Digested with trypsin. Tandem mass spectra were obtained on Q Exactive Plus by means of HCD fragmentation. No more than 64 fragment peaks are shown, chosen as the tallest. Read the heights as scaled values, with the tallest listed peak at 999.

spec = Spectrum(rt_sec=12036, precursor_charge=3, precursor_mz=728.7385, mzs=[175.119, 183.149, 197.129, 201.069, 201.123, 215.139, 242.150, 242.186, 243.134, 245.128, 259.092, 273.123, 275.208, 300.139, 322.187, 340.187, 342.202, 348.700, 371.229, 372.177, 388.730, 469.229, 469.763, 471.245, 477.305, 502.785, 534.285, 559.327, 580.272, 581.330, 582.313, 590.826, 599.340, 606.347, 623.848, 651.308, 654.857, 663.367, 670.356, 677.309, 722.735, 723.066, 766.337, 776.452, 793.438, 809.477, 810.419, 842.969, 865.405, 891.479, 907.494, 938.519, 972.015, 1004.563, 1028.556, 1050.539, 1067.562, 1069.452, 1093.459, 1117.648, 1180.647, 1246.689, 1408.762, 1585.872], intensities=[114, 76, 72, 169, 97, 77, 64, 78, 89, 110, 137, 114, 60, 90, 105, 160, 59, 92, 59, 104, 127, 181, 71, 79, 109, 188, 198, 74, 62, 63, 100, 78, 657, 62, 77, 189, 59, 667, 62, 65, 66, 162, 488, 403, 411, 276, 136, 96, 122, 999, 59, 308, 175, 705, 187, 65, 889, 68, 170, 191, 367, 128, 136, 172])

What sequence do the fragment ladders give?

The precursor at m/z 728.7385 with charge 3+ has a neutral mass of 2183.194 Da.

In the y series, reading runs from the C-terminus and begins at water plus a proton (19.018):
y2 275.208: +256.190 = perhaps K + K
y4 477.305: +202.097 = a gap consistent with A + M, or T + T
y5 606.347: +129.042 = E
y6 663.367: +57.020 = G
y7 776.452: +113.085 = L/I
y8 891.479: +115.027 = D
y9 1004.563: +113.084 = L/I
y10 1117.648: +113.085 = L/I
y11 1246.689: +129.041 = E
y 1585.872: +339.183 = an open gap
Delta (MH+ - last y): 598.33 = an open gap

b series from the N-terminal end, starting value H+ (1.007):
b2 242.186: +241.179 = a gap consistent with K + L/I
b3 371.229: +129.043 = E
b5 599.340: +228.111 = a gap consistent with D + L/I, or E + V, or M + P
b7 809.477: +210.137 = a gap consistent with L/I + P
b8 938.519: +129.042 = E
b9 1067.562: +129.043 = E
b10 1180.647: +113.085 = L/I
b12 1408.762: +228.115 = a gap consistent with D + L/I, or E + V

So far the sequence reads <gap 241.179>E<gap 228.111><gap 210.137>EELLDLGE<gap 202.097><gap 256.190>, with masses in place of the unread parts. Mass does not tell L from I, so L stands for either.

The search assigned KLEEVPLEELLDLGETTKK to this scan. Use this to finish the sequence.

Gap 241.179 -> KL (241.179)
Gap 228.111 -> EV (228.111)
Gap 210.137 -> PL (210.137)
Gap 202.097 -> TT (202.095)
Gap 256.190 -> KK (256.190)
Its calculated mass is 2183.194 Da, and the precursor gives 2183.194.

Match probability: 99%
Ions assigned: 197.129 (VP internal), 215.139 (LE-CO internal), 242.186 (b2), 243.134 (LE internal), 259.092 (EE internal), 275.208 (y2), 340.187 (b6-NH3++), 342.202 (LLD internal), 348.700 (b6++), 371.229 (b3), 372.177 (LEE internal), 388.730 (y7++), 469.229 (PLEE internal), 469.763 (b8++), 471.245 (LEEV internal), 477.305 (y4), 502.785 (y9++), 534.285 (b9++), 559.327 (y10++), 581.330 (b5-H2O), 582.313 (b5-NH3), 590.826 (b10++), 599.340 (b5), 606.347 (y5), 623.848 (y11++), 663.367 (y6), 722.735 (precursor-H2O+++), 723.066 (precursor-NH3+++), 776.452 (y7), 793.438 (y14++), 809.477 (b7), 842.969 (y15++), 891.479 (y8), 907.494 (y16++), 938.519 (b8), 972.015 (y17++), 1004.563 (y9), 1028.556 (y18++), 1050.539 (b9-NH3), 1067.562 (b9), 1117.648 (y10), 1180.647 (b10), 1246.689 (y11), 1408.762 (b12), 1585.872 (y14)
Likely interfering peptide: TWKEVC[Nethylmaleimide]FAC[Nethylmaleimide]VDAEEFR/3 at m/z 728.33, with 175.119 (y1), 322.187 (y2), 580.272 (y4), 651.308 (y5), 766.337 (y6), 865.405 (y7), 1093.459 (y8)